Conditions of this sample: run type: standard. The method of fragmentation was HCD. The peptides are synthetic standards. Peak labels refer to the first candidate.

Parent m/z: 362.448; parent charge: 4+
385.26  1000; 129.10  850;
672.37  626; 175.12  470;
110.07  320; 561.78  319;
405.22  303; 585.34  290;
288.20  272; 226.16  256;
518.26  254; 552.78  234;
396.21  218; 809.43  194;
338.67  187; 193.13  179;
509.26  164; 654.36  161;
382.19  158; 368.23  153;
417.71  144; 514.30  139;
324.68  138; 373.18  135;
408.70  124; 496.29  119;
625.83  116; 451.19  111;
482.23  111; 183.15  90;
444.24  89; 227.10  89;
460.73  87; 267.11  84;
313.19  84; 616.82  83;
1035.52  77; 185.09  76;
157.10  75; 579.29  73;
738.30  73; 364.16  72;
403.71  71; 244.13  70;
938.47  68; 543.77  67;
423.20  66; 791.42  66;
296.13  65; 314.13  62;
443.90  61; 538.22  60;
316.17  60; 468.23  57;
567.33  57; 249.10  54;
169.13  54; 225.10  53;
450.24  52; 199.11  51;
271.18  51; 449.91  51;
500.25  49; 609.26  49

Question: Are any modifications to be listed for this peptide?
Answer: No, none.

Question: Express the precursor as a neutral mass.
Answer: 1445.763 Da. Working: subtract the proton mass 1.00728 from the m/z, then multiply by 4.

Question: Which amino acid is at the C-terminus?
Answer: Arginine (R).

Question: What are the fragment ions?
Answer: 385.26 is y_3, 672.37 is y_6, 175.12 is y_1, 110.07 is Imm-H, 561.78 is y_10²⁺, 405.22 is y_7²⁺, 585.34 is y_5, 288.20 is y_2, 226.16 is PK internal, 518.26 is y_9²⁺, 552.78 is y_10-H2O²⁺, 396.21 is y_7-H2O²⁺, 809.43 is y_7, 193.13 is y_3²⁺, 509.26 is y_9-H2O²⁺, 654.36 is y_6-H2O, 368.23 is y_3-NH3, 514.30 is y_4, 496.29 is y_4-H2O, 625.83 is y_11²⁺, 451.19 is SPEH internal, 227.10 is PE internal, 460.73 is y_8-H2O²⁺, 267.11 is EH internal, 313.19 is PKS internal, 616.82 is y_11-H2O²⁺, 1035.52 is y_9, 185.09 is SP internal, 157.10 is SP-CO internal, 364.16 is PEH internal, 938.47 is y_8, 791.42 is y_7-H2O, 296.13 is SPE-H2O internal, 314.13 is SPE internal, 567.33 is y_5-H2O, 249.10 is EH-H2O internal, 169.13 is a_2, 225.10 is HS internal, 450.24 is y_12³⁺+i, 199.11 is PE-CO internal, 271.18 is y_2-NH3, 449.91 is y_12³⁺

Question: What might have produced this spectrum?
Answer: VPKSPEHSAEPIR (almost certain, 99%)

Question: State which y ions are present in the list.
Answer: y1, y2, y3, y4, y5, y6, y7, y8, y9, y10, y11 and y12.

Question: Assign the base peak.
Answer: At m/z 385.26: y_3, corresponding to the last 3 residues (PIR), charge 1+.

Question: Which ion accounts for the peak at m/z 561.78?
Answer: m/z 561.78 represents y_10²⁺, namely the last 10 residues (SPEHSAEPIR), charge 2+.